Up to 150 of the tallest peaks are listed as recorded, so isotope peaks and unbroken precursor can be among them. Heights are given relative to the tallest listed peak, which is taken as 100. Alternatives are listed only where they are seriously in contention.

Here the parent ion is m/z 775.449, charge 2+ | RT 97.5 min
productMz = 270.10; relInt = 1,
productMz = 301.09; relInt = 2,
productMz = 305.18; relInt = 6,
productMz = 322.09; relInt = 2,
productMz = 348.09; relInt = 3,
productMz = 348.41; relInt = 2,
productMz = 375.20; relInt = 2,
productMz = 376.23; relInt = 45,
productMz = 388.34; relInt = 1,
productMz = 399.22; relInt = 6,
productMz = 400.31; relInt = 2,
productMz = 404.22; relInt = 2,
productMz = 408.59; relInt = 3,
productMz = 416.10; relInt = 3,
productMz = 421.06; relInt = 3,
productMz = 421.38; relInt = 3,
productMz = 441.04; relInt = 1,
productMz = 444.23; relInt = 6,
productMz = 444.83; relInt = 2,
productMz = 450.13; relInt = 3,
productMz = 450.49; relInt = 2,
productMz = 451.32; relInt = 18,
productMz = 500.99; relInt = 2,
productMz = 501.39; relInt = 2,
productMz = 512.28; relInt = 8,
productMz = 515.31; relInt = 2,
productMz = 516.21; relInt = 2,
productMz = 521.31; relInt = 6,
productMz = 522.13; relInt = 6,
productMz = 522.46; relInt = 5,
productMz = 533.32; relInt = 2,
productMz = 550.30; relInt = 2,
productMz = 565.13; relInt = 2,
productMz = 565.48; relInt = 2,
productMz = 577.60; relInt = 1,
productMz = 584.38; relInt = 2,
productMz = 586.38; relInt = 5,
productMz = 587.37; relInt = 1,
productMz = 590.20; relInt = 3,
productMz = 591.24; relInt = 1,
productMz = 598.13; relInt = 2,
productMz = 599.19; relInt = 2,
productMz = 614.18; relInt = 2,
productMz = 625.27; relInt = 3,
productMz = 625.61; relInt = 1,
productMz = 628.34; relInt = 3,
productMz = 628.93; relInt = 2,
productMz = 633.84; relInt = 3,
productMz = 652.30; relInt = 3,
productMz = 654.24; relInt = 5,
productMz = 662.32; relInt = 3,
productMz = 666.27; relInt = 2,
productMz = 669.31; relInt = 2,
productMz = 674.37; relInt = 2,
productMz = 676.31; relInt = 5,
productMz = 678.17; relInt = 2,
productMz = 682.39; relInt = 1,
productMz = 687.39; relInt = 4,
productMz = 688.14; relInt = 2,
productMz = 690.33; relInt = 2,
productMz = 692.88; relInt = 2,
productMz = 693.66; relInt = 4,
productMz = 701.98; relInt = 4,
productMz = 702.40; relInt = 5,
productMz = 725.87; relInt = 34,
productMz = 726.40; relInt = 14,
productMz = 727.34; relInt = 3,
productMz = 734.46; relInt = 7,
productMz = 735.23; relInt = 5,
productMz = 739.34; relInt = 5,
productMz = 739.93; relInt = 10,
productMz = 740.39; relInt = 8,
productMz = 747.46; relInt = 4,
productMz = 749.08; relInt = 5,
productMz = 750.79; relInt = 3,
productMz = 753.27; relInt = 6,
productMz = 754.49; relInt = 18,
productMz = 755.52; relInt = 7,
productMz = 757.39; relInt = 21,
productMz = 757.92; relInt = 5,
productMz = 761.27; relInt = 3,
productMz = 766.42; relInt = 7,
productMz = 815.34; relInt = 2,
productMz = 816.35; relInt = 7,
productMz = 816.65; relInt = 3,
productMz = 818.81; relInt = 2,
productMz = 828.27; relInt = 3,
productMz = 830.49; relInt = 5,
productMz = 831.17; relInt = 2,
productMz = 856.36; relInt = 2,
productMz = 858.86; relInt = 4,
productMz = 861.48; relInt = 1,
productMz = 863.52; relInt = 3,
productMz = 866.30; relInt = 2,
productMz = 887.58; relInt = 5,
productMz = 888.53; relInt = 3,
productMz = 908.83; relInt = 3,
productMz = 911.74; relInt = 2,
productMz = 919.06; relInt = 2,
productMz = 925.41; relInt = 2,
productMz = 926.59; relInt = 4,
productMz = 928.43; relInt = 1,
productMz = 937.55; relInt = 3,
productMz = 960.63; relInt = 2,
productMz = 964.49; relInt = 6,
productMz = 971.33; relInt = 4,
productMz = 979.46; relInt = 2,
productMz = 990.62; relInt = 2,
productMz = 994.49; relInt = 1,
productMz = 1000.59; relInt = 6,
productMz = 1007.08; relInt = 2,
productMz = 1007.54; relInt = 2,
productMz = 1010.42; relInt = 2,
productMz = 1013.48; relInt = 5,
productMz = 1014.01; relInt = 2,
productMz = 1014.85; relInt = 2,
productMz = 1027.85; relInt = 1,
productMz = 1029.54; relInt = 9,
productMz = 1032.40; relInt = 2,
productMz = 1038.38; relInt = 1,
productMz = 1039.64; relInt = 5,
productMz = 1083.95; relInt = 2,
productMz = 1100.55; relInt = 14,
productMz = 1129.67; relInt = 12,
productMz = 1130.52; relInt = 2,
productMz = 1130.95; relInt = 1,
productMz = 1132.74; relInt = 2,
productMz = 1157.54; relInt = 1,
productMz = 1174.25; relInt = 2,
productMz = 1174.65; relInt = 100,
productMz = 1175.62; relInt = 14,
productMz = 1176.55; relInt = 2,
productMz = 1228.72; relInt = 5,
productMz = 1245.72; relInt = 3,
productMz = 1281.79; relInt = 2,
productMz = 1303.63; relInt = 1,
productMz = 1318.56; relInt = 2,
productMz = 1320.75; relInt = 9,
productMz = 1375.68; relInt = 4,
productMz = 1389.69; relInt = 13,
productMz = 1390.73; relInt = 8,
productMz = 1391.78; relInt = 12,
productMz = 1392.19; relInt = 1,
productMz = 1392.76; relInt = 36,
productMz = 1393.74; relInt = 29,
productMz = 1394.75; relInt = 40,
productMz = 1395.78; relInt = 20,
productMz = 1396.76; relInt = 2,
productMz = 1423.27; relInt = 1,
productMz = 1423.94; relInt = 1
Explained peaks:
- 305.18: y2-NH3+
- 376.23: b1+
- 421.38: y3+
- 533.32: y4-NH3+
- 550.30: y4+
- 586.38: b3+
- 587.37: b3+ M+1
- 687.39: b4+
- 734.46: y6+
- 863.52: y7+
- 887.58: b6+
- 888.53: b6+ M+1
- 964.49: y8+
- 1000.59: b7+
- 1129.67: b8+
- 1130.52: b8+ M+1
- 1174.65: y10+
- 1175.62: y10+ M+1
- 1228.72: b9+
Interpretation: [+304.2071]-APLTEALEVFR (confidence 99%)
Modified residues: a TMTpro tag on the N-terminus; Elemental formula: C65[13C]7H117N15[15N]2O20; Calculated mass: 1548.8836 Da; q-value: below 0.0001; Protein's organism: Streptomyces formicae; Measured neutral mass: 1548.883 Da; Order taken from the database: P2-L3, F10-R11

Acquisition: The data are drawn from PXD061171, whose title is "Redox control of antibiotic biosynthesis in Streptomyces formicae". Origin (species): Streptomyces formicae. Protease used: trypsin. Mass spectrometer Orbitrap Eclipse, fragmentation CID. The fragment scans are low resolution (about ±0.5 m/z).